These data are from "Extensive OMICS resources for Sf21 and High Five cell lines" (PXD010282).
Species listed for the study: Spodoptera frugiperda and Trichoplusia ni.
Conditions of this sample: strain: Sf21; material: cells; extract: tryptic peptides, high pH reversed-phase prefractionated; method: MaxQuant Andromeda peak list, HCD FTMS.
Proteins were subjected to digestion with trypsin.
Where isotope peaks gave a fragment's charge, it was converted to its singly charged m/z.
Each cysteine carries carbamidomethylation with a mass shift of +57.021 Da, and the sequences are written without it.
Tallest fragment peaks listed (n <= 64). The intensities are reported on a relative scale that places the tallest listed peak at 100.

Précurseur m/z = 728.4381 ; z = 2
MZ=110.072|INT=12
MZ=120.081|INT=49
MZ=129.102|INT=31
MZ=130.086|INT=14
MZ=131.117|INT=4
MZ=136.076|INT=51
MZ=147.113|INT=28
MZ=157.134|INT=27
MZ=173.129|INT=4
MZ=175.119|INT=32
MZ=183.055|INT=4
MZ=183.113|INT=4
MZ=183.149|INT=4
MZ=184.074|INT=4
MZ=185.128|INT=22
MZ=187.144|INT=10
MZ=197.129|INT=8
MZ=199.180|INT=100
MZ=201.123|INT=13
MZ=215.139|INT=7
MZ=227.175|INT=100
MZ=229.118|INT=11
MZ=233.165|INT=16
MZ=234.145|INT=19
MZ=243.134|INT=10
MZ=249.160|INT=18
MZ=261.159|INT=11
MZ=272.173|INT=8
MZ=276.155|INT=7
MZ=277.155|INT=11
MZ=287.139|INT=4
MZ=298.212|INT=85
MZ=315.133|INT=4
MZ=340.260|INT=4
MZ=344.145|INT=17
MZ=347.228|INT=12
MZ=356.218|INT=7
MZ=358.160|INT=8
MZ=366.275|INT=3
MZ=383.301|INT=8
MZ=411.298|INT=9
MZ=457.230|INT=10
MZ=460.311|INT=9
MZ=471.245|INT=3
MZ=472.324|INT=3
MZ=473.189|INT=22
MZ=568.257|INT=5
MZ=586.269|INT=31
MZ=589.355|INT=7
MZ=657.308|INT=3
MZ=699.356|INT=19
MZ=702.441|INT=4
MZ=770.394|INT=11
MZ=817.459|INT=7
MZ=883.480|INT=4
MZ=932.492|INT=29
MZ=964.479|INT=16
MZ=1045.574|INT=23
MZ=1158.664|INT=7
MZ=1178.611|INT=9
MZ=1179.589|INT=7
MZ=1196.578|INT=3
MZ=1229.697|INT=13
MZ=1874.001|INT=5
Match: LLALIDDIELISK
Estimated confidence: confident, 99%
Elemental formula: C67H118N14O21 | Theoretical neutral mass: 1454.8596 Da | Error: +1.4 ppm | Backbone bonds with an ion: 11 of 12 | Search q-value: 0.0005 | Observed mass: 1454.862 Da | Order not fixed by the main ion series: none
Explained peaks: y1 = 147.113; y2 = 234.145; y3 = 347.228; y4 = 460.311; y5 = 589.355; y6 = 702.441; y7 = 817.459; y8 = 932.492; y9 = 1045.574; y10 = 1158.664; y11 = 1229.697; b2 = 227.175; b3 = 298.212; b4 = 411.298; y1-H2O = 129.102; y1-NH3 = 130.086; a2 = 199.180; a4 = 383.301; internal LA-CO = 157.134; internal IS-CO = 173.129; internal IS-H2O = 183.113; internal LA = 185.128; internal IS = 201.123; internal IE-CO = 215.139; internal ID = 229.118; internal IE = 243.134; internal IDD = 344.145; internal IEL = 356.218; internal DIE = 358.160; internal LIDD = 457.230; internal DIEL = 471.245; internal DDIE = 473.189